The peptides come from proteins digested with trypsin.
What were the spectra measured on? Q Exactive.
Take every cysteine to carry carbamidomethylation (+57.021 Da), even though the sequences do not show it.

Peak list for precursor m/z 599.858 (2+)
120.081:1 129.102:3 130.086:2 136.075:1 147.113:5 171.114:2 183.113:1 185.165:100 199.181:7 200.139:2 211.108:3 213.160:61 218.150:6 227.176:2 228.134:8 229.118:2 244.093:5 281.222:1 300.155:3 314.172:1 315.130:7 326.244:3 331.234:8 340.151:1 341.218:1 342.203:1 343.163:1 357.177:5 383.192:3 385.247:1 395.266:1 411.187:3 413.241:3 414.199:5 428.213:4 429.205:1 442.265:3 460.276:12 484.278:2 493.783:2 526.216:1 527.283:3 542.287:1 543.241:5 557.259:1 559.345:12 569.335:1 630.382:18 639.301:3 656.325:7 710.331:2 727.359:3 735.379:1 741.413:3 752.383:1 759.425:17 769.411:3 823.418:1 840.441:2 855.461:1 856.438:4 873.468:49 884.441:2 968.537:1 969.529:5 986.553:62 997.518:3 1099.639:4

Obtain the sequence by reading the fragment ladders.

Precursor m/z 599.858 at 2+ works out to 1197.701 Da neutral mass.

y ladder (C-terminus first), start = water + proton (19.018):
y1 147.113: +128.095 = K
y2 218.150: +71.037 = A
y3 331.234: +113.084 = L/I
y4 460.276: +129.042 = E
y5 559.345: +99.069 = V
y6 630.382: +71.037 = A
y7 759.425: +129.043 = E
y8 873.468: +114.043 = N
y9 986.553: +113.085 = L/I
y10 1099.639: +113.086 = L/I
The last y ion falls 99.07 short of MH+, which corresponds to V

Reading the b ions from the N-terminus, with a proton (1.007) as the start:
b2 213.160: +212.153 = a gap, perhaps L/I + V
b3 326.244: +113.084 = L/I
b5 569.335: +243.091 = a gap, perhaps D + Q, or E + N, or G + W

The matching sequence is VIINEAVELAK, which has a calculated mass of 1197.697 Da. Caveat: nothing in these steps tells L from I.

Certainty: high
Annotated peaks: {"129.10": "y1-H2O", "130.09": "y1-NH3", "147.11": "y1", "171.11": "int. AV", "185.17": "a2", "199.18": "int. II-CO", "200.14": "y2-H2O", "211.11": "int. VE-H2O", "213.16": "b2", "218.15": "y2", "227.18": "int. II", "228.13": "int. IN", "229.12": "int. VE", "244.09": "int. NE", "300.16": "int. EAV", "314.17": "int. ELA", "315.13": "int. NEA", "326.24": "b3", "331.23": "y3", "341.22": "int. IIN", "342.20": "int. VEL", "357.18": "int. INE", "413.24": "int. AVEL", "414.20": "int. NEAV", "428.21": "int. INEA", "442.27": "y4-H2O", "460.28": "y4", "493.78": "y9++", "559.35": "y5", "569.34": "b5", "630.38": "y6", "741.41": "y7-H2O", "759.43": "y7", "855.46": "y8-H2O", "856.44": "y8-NH3", "873.47": "y8", "968.54": "y9-H2O", "969.53": "y9-NH3", "986.55": "y9", "1099.64": "y10"}